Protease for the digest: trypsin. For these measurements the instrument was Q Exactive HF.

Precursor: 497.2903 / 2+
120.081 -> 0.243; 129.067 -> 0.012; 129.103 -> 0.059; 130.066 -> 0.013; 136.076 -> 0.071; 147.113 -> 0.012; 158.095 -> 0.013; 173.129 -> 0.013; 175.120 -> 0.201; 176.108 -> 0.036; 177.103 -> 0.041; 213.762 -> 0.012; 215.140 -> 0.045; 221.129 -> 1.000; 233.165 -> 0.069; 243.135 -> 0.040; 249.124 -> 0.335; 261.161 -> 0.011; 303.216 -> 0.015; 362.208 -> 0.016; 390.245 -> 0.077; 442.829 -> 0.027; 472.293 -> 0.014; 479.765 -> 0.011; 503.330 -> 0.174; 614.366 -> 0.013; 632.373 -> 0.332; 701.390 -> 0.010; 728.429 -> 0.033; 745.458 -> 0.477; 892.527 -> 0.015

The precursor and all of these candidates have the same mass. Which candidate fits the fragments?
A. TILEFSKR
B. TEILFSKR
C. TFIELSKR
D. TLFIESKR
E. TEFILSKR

C fits best.

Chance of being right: 0.99
Fragment matches:
- y1, 175.120
- y2, 303.216
- y3, 390.245
- y4, 503.330
- y5, 632.373
- y6, 745.458
- y7, 892.527
- b2, 249.124
- b3, 362.208
- y1-17, 158.095
- y5-18, 614.366
- y6-17, 728.429
- a2, 221.129
- internal IE-28, 215.140
- internal FI-28, 233.165
- internal IE, 243.135
- internal FI, 261.161
- immonium F, 120.081